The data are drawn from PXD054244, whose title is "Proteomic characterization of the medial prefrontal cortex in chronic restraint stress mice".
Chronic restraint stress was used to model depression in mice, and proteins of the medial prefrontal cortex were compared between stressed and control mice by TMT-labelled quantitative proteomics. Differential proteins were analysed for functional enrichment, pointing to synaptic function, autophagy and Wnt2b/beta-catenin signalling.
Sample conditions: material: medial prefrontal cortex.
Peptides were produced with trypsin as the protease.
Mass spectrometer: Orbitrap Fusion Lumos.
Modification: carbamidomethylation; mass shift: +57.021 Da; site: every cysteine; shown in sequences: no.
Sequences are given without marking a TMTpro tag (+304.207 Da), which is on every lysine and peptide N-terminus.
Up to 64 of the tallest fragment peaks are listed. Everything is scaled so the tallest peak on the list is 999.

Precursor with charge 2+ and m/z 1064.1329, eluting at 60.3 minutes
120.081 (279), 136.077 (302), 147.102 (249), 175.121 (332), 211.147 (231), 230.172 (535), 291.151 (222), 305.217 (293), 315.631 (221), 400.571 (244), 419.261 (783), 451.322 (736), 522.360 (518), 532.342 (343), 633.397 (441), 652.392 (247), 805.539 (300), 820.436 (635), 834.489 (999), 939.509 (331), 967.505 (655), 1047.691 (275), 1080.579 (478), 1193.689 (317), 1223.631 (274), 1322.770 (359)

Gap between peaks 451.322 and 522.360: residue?
The separation is 71.038, consistent with alanine (A) at residue mass 71.037.

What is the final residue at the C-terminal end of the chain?
K = lysine.

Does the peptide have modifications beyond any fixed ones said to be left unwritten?
No.

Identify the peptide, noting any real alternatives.
1) NICQFLIEIGLAK, confident

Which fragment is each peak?
419.261 [b1], 451.322 [y1], 967.505 [b5], 820.436 [b4], 522.360 [y2], 1080.579 [b6], 532.342 [b2], 939.509 [a5], 1193.689 [b7], 805.539 [y5], 305.217 [tag ion], 120.081 [imm. F], 1047.691 [y7]

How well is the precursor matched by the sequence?
Using the theoretical m/z of 1064.1282, one obtains an error of +4.4 ppm.

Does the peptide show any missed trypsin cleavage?
There are none.